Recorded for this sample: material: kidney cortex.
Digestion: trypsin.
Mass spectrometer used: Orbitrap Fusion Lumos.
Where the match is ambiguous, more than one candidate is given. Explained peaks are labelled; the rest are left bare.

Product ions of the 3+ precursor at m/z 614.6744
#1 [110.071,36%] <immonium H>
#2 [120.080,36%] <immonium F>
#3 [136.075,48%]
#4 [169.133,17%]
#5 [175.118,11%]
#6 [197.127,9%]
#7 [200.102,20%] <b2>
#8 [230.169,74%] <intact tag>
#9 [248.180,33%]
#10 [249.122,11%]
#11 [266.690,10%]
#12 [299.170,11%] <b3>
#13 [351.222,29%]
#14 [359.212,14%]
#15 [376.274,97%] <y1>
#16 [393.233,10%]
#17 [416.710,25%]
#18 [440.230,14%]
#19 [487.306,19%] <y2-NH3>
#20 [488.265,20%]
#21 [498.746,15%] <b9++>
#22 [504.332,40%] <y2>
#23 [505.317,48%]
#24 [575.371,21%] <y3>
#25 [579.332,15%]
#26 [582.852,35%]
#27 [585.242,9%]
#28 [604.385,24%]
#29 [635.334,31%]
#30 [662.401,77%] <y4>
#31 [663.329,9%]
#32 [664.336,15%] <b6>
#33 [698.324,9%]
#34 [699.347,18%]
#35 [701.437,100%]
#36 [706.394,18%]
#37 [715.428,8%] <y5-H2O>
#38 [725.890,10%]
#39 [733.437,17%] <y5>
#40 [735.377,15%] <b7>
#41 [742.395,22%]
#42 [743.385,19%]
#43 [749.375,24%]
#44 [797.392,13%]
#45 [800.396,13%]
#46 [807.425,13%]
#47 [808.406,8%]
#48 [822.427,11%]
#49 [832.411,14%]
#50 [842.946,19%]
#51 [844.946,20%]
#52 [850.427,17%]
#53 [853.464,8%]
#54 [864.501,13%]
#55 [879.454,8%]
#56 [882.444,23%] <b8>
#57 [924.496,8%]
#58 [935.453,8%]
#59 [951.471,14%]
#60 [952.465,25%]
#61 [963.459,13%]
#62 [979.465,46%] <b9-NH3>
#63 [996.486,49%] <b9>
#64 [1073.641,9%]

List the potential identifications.
AQVIHDAFNLASAQK[TMT6plex] (secure, 99%)

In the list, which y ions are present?
y1, y2, y3, y4 and y5.

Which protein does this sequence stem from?
Aminopeptidase N (ANPEP, P79171), residues 660 to 674.